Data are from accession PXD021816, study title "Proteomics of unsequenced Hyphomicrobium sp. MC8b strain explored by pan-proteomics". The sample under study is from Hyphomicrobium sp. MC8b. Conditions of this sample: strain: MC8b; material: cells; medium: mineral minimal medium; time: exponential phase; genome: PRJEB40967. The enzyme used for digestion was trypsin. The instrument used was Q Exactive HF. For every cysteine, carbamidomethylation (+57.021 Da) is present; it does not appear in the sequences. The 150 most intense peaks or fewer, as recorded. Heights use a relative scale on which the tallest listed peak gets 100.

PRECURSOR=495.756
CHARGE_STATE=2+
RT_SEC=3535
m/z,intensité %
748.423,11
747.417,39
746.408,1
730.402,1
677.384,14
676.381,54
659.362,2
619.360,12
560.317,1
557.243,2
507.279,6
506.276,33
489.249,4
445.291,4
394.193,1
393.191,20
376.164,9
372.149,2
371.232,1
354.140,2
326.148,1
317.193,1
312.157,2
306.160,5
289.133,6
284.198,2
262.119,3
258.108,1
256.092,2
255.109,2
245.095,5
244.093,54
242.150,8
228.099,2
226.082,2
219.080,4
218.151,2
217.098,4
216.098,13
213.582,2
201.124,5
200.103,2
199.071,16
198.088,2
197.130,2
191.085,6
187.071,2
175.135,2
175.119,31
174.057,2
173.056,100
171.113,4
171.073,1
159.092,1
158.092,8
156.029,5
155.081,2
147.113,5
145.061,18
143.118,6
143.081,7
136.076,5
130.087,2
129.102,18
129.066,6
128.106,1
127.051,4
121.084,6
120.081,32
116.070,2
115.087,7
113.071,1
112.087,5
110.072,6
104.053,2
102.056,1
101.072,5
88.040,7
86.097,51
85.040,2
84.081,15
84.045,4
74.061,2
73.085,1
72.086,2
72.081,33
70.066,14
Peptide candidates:
1. DGAAGLLAM[Oxidation]R [0.99]
Modifications: oxidation on M9; Matched intensity: 70%; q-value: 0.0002; Source protein: Protein-glutamate methylesterase/protein-glutamine glutaminase (cheB, A0A1I7NR80); Measured neutral mass: 989.497 Da
Peak annotations: 173.056 -> b2, 244.093 -> b3, 676.381 -> y6, 86.097 -> Imm-L/I, 747.417 -> y7, 506.276 -> y4, 175.119 -> y1, 393.191 -> y3, 145.061 -> a2, 677.384 -> y6+i, 216.098 -> a3, 619.360 -> y5, 748.423 -> y7+i, 376.164 -> y3-17, 158.092 -> y1-17, 242.150 -> AGL internal, 143.081 -> AA internal, 115.087 -> AA-28 internal, 88.040 -> a1, 129.066 -> GA internal, 507.279 -> y4+i, 143.118 -> GL-28 internal, 191.085 -> AM[Oxidation]-28 internal, 112.087 -> Imm-R-17, 245.095 -> b3+i, 101.072 -> GA-28 internal, 489.249 -> y4-17, 171.113 -> GL internal, 219.080 -> AM[Oxidation] internal, 226.082 -> b3-18, 104.053 -> Imm-M, 284.198 -> GLL internal, 200.103 -> GAA internal, 354.140 -> b5-18, 174.057 -> b2+i, 372.149 -> b5, 394.193 -> y3+i